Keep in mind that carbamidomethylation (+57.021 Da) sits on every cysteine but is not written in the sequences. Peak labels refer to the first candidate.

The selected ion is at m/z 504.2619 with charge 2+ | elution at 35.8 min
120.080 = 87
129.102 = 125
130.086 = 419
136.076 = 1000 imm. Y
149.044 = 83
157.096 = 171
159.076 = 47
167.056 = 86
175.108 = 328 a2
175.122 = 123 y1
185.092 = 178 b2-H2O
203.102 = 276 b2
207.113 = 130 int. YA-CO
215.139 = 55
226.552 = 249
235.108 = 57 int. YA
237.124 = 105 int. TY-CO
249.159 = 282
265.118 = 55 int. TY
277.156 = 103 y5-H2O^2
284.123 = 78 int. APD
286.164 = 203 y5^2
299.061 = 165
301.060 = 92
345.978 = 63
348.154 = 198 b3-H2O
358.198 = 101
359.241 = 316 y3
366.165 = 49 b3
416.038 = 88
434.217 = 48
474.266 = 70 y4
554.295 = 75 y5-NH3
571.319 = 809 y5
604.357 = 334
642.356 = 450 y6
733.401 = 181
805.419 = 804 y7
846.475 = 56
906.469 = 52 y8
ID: TTYAPDALR
ID confidence: 0.99
Theoretical neutral mass: 1006.5084 Da | Precursor mass error: +0.9 ppm | Intensity explained: 67% | Taxon: Fervidobacterium changbaicum | Measured neutral mass: 1006.509 Da | Termini: one end was not made by the enzyme | Order taken from the database: A7-L8

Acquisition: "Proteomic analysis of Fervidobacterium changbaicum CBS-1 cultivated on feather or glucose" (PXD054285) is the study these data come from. The sample derives from Fervidobacterium changbaicum. Recorded for this sample: strain: CBS-1; genome: CP026721. Proteins were cut into peptides with trypsin. Instrument for these spectra: Orbitrap Exploris 480.